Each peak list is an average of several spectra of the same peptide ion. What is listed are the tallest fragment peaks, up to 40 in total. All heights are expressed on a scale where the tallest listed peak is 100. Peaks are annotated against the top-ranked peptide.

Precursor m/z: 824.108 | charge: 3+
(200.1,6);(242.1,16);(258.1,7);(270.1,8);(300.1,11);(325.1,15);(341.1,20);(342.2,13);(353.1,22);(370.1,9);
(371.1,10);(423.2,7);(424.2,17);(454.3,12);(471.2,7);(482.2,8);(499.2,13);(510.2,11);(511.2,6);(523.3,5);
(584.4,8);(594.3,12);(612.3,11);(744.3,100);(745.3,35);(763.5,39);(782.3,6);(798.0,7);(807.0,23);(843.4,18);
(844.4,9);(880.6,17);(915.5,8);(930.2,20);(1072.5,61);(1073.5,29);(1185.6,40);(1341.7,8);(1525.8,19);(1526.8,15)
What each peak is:
300.1	b3
353.1	b4-H2O
371.1	b4
423.2	y3
424.2	b5-H2O
482.2	b6-NH3
499.2	b6
510.2	y4
612.3	b7
744.3	y6
745.3	y6 isotope
763.5	y15²⁺
798.0	y16-H2O²⁺
807.0	y16²⁺
843.4	y7
844.4	y7 isotope
880.6	y17²⁺
930.2	y18²⁺
1072.5	y10
1073.5	y10 isotope
1185.6	y11
1341.7	y13
1525.8	y15
1526.8	y15 isotope
Best match: EIGAAGIVFSPSGVLGTAVPHSTFR - confident
Molecular formula: C112H176N30O33; Monoisotopic mass: 2469.3016 Da; Matched intensity: 78%; Backbone bonds with an ion: 14 of 24; Order not shown by the fragments: E1-G3, A5-G6, P11-S12, G13-V14, G16-A18, P20-H21, T23-R25

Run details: The sample was obtained from Zea mays. The technique used to fragment the peptides was HCD. Fragment masses are of low resolution, good to about 0.5 m/z.